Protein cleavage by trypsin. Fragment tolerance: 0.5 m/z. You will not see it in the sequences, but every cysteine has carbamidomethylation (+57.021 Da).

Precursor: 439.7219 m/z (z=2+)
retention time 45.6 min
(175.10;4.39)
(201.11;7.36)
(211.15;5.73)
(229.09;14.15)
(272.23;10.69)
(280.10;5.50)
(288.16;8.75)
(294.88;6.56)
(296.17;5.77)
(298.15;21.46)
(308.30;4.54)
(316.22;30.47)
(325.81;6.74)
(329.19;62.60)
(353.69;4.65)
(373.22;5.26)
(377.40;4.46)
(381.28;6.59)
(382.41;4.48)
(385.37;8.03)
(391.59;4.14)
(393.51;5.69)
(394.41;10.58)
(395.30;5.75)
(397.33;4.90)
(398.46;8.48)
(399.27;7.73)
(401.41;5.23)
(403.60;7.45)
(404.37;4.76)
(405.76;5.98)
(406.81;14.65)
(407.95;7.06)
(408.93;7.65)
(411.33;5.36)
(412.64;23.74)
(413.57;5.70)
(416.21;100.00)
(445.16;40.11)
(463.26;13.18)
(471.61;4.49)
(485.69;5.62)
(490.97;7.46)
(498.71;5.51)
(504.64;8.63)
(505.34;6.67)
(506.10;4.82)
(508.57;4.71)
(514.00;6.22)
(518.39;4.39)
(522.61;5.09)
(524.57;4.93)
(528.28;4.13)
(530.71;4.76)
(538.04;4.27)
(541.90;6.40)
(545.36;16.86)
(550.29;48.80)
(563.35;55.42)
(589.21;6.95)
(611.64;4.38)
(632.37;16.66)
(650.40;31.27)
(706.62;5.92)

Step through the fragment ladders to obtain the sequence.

Given a precursor m/z of 439.7219 and a charge of 2+, the neutral mass equals 877.429 Da.

Reading from the C-terminal end, the y series starts at water plus a proton (19.018):
y1 175.10: +156.08 = R
y2 272.23: +97.13 = P
y3 329.19: +56.96 = G
y4 416.21: +87.02 = S
y5 563.35: +147.14 = F
y6 650.40: +87.05 = S
From the last y ion to the intact peptide (MH+): 228.04 = a gap consistent with D + L/I, or E + V, or M + P, or N + N

b-ion series, N-terminus onward, starting at 1.007 (a proton):
b2 229.09: +228.08 = a gap consistent with D + L/I, or E + V, or M + P, or N + N
b3 316.22: +87.13 = S
b4 463.26: +147.04 = F
b5 550.29: +87.03 = S
MH+ - H2O - last b ion: 310.14 = a gap consistent with F + Y, or M(+15.99) + Y

So far the sequence reads <228.08>SFSGPR, with masses in place of the unread parts.

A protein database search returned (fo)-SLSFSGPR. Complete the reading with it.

Gap 228.08 -> (fo)-SL (228.111)
Total: 877.429 Da calculated, 877.429 Da from the precursor.

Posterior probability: 0.90
Matched peaks:
y1: 175.10
y2: 272.23
y3: 329.19
y4: 416.21
y5: 563.35
y6: 650.40
b2: 229.09
b3: 316.22
b4: 463.26
b5: 550.29
y5-H2O: 545.36
y6-H2O: 632.37
b2-H2O: 211.15
b3-H2O: 298.15
b4-H2O: 445.16
b6-H2O: 589.21
a2: 201.11
a3: 288.16